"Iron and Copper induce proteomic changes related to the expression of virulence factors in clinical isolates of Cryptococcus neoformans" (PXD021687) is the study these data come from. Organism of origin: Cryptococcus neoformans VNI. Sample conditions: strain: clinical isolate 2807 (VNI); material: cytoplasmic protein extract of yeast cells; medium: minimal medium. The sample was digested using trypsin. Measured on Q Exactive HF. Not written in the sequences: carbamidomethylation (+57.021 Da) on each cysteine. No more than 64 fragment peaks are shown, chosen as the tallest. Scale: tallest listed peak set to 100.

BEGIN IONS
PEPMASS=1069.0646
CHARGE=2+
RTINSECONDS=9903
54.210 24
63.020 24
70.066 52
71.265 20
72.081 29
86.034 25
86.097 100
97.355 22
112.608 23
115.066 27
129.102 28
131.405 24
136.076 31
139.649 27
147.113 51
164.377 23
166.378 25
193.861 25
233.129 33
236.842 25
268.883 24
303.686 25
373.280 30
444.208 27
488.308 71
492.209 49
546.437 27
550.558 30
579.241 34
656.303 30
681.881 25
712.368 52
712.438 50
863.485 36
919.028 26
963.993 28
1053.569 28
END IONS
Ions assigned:
ion	m/z
y1 +K	147.113
y3 +LL	373.280
y4 +D	488.308
y7 +FDI	863.485
b5	492.209
b6 +S	579.241
y1-H2O	129.102
imm P	70.066
imm V	72.081
imm L/I	86.097
imm Y	136.076
Matches:
#1 SGSPYSIQNQLVFDIDLLK (confidence 0.90)
Mods: none | Elemental formula: C97H153N23O31 | Intensity explained: 42% | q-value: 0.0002 | Protein's organism: Cryptococcus neoformans | Stretches of unproven order: S1-Y5, I7-V12, F13-I15